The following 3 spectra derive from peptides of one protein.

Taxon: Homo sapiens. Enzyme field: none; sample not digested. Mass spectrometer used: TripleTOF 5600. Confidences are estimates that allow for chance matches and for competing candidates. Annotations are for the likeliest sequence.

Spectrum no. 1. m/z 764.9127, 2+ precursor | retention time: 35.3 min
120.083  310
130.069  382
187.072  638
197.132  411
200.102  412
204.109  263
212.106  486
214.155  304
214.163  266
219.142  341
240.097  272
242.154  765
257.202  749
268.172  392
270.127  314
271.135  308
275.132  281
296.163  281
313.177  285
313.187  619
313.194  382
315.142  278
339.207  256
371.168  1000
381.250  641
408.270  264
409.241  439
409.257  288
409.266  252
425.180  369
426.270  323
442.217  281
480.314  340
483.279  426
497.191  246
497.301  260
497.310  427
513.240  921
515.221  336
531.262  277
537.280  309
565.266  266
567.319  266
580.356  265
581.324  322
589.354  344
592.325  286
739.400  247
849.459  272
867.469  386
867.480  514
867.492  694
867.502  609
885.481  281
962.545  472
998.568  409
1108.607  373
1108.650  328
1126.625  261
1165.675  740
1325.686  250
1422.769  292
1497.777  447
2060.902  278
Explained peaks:
mz,ion
187.072,y2-NH3
200.102,internal GAA
214.155,a2
242.154,b2
275.132,y3
296.163,b3-NH3
313.187,b3
409.241,b4-NH3
426.270,b4
497.310,b5
531.262,y6
580.356,b6-H2O
581.324,b6-NH3
867.469,b8-H2O
885.481,b8
998.568,b9
1108.607,b10-H2O
1126.625,b10
Candidate: QLALATWTIQGAANA [0.99]

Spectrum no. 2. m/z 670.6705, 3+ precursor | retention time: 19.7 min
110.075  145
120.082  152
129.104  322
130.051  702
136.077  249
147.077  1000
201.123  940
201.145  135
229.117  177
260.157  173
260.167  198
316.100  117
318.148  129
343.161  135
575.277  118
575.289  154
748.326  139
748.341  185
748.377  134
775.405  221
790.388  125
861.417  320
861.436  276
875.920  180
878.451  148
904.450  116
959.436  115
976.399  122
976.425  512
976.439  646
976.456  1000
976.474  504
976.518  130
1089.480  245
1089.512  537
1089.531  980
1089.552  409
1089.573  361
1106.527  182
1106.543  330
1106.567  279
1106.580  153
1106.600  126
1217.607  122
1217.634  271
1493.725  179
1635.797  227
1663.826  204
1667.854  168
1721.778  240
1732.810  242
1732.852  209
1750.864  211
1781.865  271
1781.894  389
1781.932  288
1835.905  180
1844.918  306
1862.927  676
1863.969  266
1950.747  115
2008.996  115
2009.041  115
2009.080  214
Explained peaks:
mz,ion
130.051,y1-NH3
136.077,immonium Y
147.077,y1
201.123,a2
229.117,b2
260.157,y2
318.148,internal M[+15.9949]GL
343.161,b3
575.289,y10++
790.388,b6
861.417,b7
875.920,b15++
904.450,y8-NH3
959.436,b8-NH3
976.456,b8
1089.531,b9
1217.634,b10
1493.725,b12
1663.826,b14
1667.854,y14
1732.852,b15-H2O
1750.864,b15
1781.894,y15
1863.969,b16
Candidate: DLNQYRADIKEM[+15.9949]GLSLQ [0.99]

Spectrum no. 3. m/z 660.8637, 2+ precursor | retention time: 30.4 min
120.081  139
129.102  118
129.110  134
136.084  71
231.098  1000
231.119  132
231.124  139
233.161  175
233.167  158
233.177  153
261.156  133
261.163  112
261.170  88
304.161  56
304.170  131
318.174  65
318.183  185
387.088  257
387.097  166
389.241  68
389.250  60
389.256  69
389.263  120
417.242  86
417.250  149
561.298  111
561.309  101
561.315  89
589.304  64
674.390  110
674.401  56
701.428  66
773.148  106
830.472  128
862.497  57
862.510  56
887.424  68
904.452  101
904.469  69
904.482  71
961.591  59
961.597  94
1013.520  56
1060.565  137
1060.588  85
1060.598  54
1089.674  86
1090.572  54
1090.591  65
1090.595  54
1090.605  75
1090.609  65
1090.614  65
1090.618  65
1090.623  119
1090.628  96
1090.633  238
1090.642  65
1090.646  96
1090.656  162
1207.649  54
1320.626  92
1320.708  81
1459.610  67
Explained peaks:
mz,ion
120.081,immonium F
231.098,y2
233.167,a2
261.163,b2
304.170,internal FGV
318.183,b3
389.256,a4
417.250,b4
862.510,b8
904.482,y8
961.591,b9
1060.565,y10
1090.628,b10
1207.649,y11
1320.708,precursor
Candidate: IFGVIKGFVEPD [0.99]

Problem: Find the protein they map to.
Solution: Transferrin receptor protein 1 (TFRC, P02786).

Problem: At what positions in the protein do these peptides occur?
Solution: IFGVIKGFVEPD (389-400), DLNQYRADIKEMGLSLQ (624-640), QLALATWTIQGAANA (734-748).

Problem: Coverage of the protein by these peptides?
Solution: 44 of 760 residues (6%).